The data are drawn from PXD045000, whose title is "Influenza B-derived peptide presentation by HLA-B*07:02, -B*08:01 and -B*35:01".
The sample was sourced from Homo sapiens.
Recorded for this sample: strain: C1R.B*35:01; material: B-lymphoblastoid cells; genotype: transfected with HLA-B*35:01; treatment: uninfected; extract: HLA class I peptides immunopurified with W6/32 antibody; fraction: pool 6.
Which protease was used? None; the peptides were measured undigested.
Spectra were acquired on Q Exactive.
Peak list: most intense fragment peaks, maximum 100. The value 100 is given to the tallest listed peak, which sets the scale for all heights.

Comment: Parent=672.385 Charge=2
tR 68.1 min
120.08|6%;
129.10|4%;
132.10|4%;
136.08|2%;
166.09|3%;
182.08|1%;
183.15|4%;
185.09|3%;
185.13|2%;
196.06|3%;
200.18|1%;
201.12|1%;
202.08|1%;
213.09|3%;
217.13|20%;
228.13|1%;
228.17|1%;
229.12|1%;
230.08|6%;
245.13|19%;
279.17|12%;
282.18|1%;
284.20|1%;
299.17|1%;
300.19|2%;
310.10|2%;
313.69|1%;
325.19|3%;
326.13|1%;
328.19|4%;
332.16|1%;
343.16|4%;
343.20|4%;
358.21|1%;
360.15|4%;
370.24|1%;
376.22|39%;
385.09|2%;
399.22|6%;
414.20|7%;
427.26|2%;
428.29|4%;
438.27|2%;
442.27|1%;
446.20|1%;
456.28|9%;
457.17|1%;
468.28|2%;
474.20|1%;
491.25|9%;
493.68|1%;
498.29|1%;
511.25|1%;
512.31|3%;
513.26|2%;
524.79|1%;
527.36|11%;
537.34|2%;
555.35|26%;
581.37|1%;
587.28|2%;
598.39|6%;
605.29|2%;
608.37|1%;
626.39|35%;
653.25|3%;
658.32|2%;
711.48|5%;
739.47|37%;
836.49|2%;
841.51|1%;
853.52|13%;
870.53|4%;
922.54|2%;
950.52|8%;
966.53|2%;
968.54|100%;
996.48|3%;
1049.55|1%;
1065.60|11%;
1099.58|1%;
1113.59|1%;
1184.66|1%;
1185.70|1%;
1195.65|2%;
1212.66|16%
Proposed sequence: KVDIVAINDPFI, probability 99%
Explained intensity: 85%
Source protein: Glyceraldehyde-3-phosphate dehydrogenase (GAPDH, P04406)
Residues: 27-38
Species: Homo sapiens
Precursor neutral mass: 1342.755 Da
Residues the ladder does not order: K1-V2
Peak annotations:
- 132.10: y(1)+
- 185.09: int. DP-CO
- 185.13: int. AI
- 200.18: a(2)+
- 201.12: int. DI-CO
- 202.08: int. ND-CO
- 213.09: int. DP
- 217.13: int. PF-CO
- 228.13: int. IN
- 228.17: b(2)+
- 229.12: int. DI
- 230.08: int. ND
- 245.13: int. PF
- 279.17: y(2)+
- 284.20: int. IVA
- 299.17: int. AIN
- 313.69: b(6)++
- 325.19: b(3)-H2O+
- 328.19: int. VDI
- 343.16: int. IND
- 343.20: b(3)+
- 358.21: y(3)-H2O+
- 360.15: int. DPF
- 370.24: b(7)++
- 376.22: y(3)+
- 399.22: int. DIVA
- 414.20: int. AIND
- 427.26: b(8)++
- 428.29: a(4)+
- 438.27: b(4)-H2O+
- 456.28: b(4)+
- 474.20: int. NDPF
- 491.25: y(4)+
- 524.79: b(10)-NH3++
- 527.36: a(5)+
- 537.34: b(5)-H2O+
- 555.35: b(5)+
- 587.28: y(5)-H2O+
- 598.39: a(6)+
- 605.29: y(5)+
- 626.39: b(6)+
- 711.48: a(7)+
- 739.47: b(7)+
- 836.49: b(8)-NH3+
- 853.52: b(8)+
- 968.54: b(9)+
- 1065.60: b(10)+
- 1184.66: a(11)+
- 1195.65: b(11)-NH3+
- 1212.66: b(11)+